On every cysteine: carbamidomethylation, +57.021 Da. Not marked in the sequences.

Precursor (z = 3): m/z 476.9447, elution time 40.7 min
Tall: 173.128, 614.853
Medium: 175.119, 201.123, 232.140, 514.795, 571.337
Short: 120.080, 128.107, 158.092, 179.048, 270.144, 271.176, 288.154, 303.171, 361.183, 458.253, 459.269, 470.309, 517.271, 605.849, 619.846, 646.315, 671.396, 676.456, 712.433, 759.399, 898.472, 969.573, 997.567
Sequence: SLSLIRLEGVEGR
Conf.: 99%
Alternatives: nothing close
Modified residues: none
Formula: C61H109N19O20
Mass error: +1.8 ppm
Intensity explained: 92%
Bonds covered: 12 of 12
Precursor neutral mass: 1427.812 Da
Order taken from the database: none
Interpreted peaks: 614.853 y11 2+, 173.128 a2, 514.795 y9 2+, 571.337 y10 2+, 201.123 b2, 232.140 y2, 175.119 y1, 517.271 y5, 605.849 y11-H2O 2+, 759.399 y7, 458.253 y8 2+, 646.315 y6, 671.396 y12 2+, 270.144 b3-H2O, 158.092 y1-NH3, 898.472 y8-NH3, 361.183 y3, 969.573 b9, 288.154 b3, 470.309 internal-SLIR

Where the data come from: The fragmentation method was HCD. Material: synthetic peptides.